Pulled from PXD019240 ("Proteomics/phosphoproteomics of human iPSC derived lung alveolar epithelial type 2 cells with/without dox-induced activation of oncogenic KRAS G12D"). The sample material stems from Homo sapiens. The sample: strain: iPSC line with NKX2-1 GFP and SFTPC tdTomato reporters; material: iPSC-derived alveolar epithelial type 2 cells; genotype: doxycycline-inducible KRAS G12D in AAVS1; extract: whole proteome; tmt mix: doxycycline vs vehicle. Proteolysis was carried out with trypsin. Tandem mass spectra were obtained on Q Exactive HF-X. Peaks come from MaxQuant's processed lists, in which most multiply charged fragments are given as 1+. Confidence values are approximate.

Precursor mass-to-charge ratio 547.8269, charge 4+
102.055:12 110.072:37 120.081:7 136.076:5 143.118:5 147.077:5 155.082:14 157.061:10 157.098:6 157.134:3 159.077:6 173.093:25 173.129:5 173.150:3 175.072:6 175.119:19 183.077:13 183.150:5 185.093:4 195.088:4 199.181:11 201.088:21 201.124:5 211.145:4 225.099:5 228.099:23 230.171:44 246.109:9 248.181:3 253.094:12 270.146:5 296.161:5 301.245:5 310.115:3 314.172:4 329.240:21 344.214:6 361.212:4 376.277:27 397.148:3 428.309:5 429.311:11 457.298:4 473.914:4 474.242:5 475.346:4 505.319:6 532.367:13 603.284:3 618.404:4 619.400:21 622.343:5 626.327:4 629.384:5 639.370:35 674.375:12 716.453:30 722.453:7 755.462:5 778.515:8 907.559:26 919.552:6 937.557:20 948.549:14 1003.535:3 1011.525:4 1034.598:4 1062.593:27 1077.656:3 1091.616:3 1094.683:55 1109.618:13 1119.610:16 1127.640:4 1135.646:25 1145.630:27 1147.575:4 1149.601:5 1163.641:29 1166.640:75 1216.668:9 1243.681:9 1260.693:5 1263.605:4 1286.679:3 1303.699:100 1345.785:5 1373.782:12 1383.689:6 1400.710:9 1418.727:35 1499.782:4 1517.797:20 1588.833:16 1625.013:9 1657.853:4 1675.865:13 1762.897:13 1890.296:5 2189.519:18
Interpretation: (tmt)-RPPAAPENTPLVPSGVK(tmt) - very strong
Formula: C93[13C]8H168N24[15N]2O27 | Monoisotopic mass: 2187.2781 Da | Mass error: +0.2 ppm | Explained intensity: 24% | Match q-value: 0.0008 | Protein's organism: Homo sapiens | Neutral mass: 2187.278 Da
Peaks accounted for: {"imm E": 102.06, "whole tag": 230.17, "y1": 376.28, "y2": 475.35, "y3": 532.37, "y4": 619.40, "b10-NH3++": 622.34, "y5": 716.45, "b5": 722.45, "b7": 948.55, "a8": 1034.60, "b8": 1062.59, "a9": 1135.65, "b9-H2O": 1145.63, "b9": 1163.64, "b10": 1260.69, "a11": 1345.79, "b11": 1373.78}